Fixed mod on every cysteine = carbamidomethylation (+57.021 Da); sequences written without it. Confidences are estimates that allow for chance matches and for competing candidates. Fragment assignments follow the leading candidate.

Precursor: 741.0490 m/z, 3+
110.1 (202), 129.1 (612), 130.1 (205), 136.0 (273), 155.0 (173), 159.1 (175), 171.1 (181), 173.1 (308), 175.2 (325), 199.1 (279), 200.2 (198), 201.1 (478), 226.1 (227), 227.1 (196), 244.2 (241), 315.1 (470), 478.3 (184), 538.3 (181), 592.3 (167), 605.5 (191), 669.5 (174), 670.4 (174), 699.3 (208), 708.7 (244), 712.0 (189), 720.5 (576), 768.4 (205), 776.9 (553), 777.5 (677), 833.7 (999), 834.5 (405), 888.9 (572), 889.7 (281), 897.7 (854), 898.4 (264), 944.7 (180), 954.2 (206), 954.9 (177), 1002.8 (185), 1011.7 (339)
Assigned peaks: y1 (175.2), y9++ (605.5), y11++ (720.5), y12++ (776.9), y13++ (833.7), y14++ (897.7), y15++ (954.2), b2 (201.1), b3 (315.1), b6 (669.5), y5-NH3 (699.3), b5-H2O (538.3), a2 (173.1), Imm-H (110.1)
Rank 1: AENLQLLTENELHRQQER (prob. 0.90)
PTMs: none | Monoisotopic mass: 2220.1247 Da | Bond coverage: 8 of 17 | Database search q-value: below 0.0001 | Protein match: Protein HEXIM1 (Hexim1, Q8R409) | Position in protein: 331-348 | Order not fixed by the main ion series: A1-E2, T8-E9, N10-E17

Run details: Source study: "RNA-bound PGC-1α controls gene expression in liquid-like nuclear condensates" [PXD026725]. Origin (species): Mus musculus. The sample was digested using trypsin. The fragment scans are low resolution (about ±0.5 m/z).